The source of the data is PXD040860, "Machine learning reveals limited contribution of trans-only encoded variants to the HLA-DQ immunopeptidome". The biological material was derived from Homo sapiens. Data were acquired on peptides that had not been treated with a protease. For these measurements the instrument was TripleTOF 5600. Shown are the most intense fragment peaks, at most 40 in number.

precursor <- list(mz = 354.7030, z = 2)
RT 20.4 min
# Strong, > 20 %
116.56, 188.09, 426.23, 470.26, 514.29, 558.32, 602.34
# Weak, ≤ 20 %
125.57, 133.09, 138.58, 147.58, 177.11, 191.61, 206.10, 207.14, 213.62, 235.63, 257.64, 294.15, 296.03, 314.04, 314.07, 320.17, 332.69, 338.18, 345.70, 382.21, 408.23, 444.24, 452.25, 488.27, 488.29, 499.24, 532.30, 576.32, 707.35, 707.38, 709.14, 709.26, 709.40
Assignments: no ion series assigned
Match: none found
Neutral mass: 707.391 Da